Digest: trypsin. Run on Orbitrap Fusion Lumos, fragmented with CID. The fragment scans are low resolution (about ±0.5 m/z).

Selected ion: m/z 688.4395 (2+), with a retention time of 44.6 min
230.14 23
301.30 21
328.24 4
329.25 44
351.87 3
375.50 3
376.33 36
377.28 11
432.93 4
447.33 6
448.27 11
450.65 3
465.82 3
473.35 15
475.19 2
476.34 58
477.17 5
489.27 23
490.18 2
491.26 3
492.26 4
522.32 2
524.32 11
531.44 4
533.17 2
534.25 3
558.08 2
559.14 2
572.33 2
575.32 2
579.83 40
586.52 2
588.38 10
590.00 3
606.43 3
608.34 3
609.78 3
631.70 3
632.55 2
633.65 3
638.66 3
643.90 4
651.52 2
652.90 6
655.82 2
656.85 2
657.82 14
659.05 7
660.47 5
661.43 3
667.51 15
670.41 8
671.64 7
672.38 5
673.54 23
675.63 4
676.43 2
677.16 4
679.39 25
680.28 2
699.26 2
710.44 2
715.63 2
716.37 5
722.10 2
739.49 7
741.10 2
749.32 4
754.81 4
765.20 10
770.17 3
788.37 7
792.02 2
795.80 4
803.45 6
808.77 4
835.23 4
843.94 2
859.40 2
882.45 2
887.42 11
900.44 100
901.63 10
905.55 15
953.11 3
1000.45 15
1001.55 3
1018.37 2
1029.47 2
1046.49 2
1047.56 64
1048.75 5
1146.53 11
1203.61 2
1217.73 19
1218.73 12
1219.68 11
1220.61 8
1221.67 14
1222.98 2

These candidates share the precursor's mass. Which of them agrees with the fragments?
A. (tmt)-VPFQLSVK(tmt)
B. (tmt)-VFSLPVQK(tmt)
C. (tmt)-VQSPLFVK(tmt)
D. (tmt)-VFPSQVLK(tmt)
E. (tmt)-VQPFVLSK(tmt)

(tmt)-VFPSQVLK(tmt), labeled D.

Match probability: 99%
Ion assignments: y1+ at 376.33 | y2+ at 489.27 | y3+ at 588.38 | y4+ at 716.37 | y5+ at 803.45 | y6+ at 900.44 | y7+ at 1047.56 | y7++ at 524.32 | b1+ at 329.25 | b2+ at 476.34 | b4+ at 660.47 | b5+ at 788.37 | b6+ at 887.42 | b7+ at 1000.45 | y6-H2O+ at 882.45 | y7-H2O+ at 1029.47 | a1+ at 301.30 | a2+ at 448.27 | parent-H2O++ at 679.39 | y1+ isotope at 377.28 | b2+ isotope at 477.17 | y2+ isotope at 490.18 | y6+ isotope at 901.63 | b7+ isotope at 1001.55 | y7+ isotope at 1048.75